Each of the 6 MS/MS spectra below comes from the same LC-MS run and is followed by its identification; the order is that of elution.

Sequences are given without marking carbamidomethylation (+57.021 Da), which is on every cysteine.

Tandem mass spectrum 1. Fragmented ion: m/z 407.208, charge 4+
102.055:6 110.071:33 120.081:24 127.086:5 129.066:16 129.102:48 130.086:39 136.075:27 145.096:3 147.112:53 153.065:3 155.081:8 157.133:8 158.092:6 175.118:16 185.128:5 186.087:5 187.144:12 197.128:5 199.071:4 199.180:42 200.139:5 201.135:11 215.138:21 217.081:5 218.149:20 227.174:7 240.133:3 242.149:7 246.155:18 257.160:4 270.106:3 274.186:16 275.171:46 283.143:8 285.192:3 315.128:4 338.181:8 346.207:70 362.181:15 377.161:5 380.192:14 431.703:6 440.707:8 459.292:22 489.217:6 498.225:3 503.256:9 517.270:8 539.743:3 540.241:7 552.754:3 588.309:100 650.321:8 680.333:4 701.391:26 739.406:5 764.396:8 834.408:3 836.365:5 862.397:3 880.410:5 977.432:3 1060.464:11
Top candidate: EIHGKDEADTALAGAK, probability 0.99
What each peak is:
m/z 147.112: y1
m/z 218.149: y2
m/z 275.171: y3
m/z 346.207: y4
m/z 459.292: y5
m/z 380.192: b3
m/z 680.333: b6
m/z 880.410: b8
m/z 440.707: b8(2+)
m/z 498.225: b9(2+)
m/z 129.102: y1-18
m/z 130.086: y1-17
m/z 200.139: y2-18
m/z 257.160: y3-18
m/z 362.181: b3-18
m/z 862.397: b8-18
m/z 431.703: b8-18(2+)
m/z 977.432: b9-18
m/z 489.217: b9-18(2+)
m/z 539.743: b10-18(2+)
m/z 102.055: a1
m/z 215.138: a2
m/z 129.066: int(AG)
m/z 157.133: int(AL-28)
m/z 185.128: int(AL)
m/z 199.071: int(DT-18)
m/z 217.081: int(DT)
m/z 242.149: int(LAG)
m/z 110.071: immonium H

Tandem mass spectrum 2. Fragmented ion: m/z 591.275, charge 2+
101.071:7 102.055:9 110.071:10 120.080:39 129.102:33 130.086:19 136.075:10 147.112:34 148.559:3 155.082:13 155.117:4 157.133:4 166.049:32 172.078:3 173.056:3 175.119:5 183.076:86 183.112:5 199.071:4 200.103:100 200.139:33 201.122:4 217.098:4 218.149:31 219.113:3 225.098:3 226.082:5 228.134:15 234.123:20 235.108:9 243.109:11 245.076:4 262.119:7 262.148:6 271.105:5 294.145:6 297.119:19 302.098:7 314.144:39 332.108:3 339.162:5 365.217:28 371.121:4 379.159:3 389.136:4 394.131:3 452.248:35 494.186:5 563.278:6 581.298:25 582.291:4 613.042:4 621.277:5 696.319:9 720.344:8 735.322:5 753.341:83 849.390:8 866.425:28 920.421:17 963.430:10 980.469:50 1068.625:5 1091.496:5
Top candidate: NFAEVETESR, probability 0.90
What each peak is:
m/z 175.119: y1
m/z 262.148: y2
m/z 621.277: y5
m/z 720.344: y6
m/z 849.390: y7
m/z 920.421: y8
m/z 262.119: b2
m/z 234.123: a2
m/z 102.055: immonium E
m/z 120.080: immonium F

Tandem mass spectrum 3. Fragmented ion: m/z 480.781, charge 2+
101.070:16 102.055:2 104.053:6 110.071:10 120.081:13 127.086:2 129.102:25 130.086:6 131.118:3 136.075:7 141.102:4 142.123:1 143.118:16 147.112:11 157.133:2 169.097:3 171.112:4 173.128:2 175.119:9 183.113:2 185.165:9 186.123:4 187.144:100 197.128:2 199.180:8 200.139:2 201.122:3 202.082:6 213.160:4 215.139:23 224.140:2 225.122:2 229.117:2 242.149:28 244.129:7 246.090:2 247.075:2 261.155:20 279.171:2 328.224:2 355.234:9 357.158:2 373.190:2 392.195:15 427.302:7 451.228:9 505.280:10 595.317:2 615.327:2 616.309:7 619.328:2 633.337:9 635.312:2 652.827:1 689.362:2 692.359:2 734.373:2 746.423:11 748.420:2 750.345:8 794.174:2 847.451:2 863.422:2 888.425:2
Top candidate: TLIQIMNK, probability 0.99
What each peak is:
m/z 147.112: y1
m/z 261.155: y2
m/z 392.195: y3
m/z 505.280: y4
m/z 633.337: y5
m/z 746.423: y6
m/z 215.139: b2
m/z 328.224: b3
m/z 129.102: y1-18
m/z 130.086: y1-17
m/z 244.129: y2-17
m/z 616.309: y5-17
m/z 197.128: b2-18
m/z 187.144: a2
m/z 242.149: int(IQ)
m/z 246.090: int(MN)
m/z 355.234: int(LIQ)
m/z 373.190: int(QIM)
m/z 101.070: immonium Q
m/z 104.053: immonium M

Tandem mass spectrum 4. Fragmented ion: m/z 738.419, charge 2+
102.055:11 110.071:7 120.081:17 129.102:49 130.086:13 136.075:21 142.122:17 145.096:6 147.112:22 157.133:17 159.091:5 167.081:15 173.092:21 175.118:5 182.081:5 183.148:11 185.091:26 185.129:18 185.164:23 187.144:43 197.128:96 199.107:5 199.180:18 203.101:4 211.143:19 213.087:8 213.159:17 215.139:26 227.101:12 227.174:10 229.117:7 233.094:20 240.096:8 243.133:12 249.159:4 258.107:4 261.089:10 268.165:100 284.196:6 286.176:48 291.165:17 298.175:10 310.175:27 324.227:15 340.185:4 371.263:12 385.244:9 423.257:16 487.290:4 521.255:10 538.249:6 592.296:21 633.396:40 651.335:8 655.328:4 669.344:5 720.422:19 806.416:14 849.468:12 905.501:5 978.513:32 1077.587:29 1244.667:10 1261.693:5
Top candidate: ITALVEESPLLYK, probability 0.99
What each peak is:
m/z 147.112: y1
m/z 310.175: y2
m/z 423.257: y3
m/z 633.396: y5
m/z 720.422: y6
m/z 849.468: y7
m/z 978.513: y8
m/z 1077.587: y9
m/z 1261.693: y11
m/z 215.139: b2
m/z 286.176: b3
m/z 129.102: y1-18
m/z 130.086: y1-17
m/z 1244.667: y11-17
m/z 197.128: b2-18
m/z 268.165: b3-18
m/z 187.144: a2
m/z 145.096: int(TA-28)
m/z 157.133: int(AL-28)
m/z 167.081: int(SP-18)
m/z 173.092: int(TA)
m/z 183.148: int(PL-28)
m/z 185.091: int(SP)
m/z 185.129: int(AL)
m/z 185.164: int(LV-28)
m/z 199.180: int(LL-28)
m/z 211.143: int(PL)
m/z 213.159: int(LV)
m/z 227.174: int(LL)
m/z 229.117: int(VE)
m/z 284.196: int(ALV)
m/z 298.175: int(SPL)
m/z 324.227: int(PLL)
m/z 385.244: int(TALV)
m/z 487.290: int(PLLY)
m/z 102.055: immonium E
m/z 136.075: immonium Y

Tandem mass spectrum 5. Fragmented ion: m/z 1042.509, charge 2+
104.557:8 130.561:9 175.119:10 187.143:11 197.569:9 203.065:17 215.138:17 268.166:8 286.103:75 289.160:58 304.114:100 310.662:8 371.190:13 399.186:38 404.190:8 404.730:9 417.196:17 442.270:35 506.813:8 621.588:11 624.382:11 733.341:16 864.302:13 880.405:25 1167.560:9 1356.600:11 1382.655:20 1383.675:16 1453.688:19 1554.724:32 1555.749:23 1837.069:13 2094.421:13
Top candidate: SDTLITATNSTVFLSEDGGR, probability 0.99
What each peak is:
m/z 175.119: y1
m/z 289.160: y3
m/z 404.190: y4
m/z 733.341: y7
m/z 880.405: y8
m/z 1167.560: y11
m/z 1382.655: y13
m/z 1453.688: y14
m/z 1554.724: y15
m/z 203.065: b2
m/z 304.114: b3
m/z 417.196: b4
m/z 286.103: b3-18
m/z 399.186: b4-18
m/z 187.143: int(TL-28)
m/z 215.138: int(TL)

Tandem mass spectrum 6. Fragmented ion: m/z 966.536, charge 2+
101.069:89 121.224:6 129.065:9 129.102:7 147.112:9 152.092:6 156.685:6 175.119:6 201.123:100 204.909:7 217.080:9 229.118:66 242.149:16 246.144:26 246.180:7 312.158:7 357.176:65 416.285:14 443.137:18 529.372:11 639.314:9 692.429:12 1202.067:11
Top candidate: DLQITDAQLLEYLGLVK, probability 0.90
What each peak is:
m/z 147.112: y1
m/z 246.180: y2
m/z 416.285: y4
m/z 529.372: y5
m/z 692.429: y6
m/z 229.118: b2
m/z 357.176: b3
m/z 129.102: y1-18
m/z 201.123: a2
m/z 217.080: int(TD)
m/z 242.149: int(LQ)

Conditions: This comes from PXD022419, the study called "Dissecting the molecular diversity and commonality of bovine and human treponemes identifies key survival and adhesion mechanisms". Conditions of this sample: material: cell pellet. Proteins were digested with trypsin. Mass spectrometer: Q Exactive.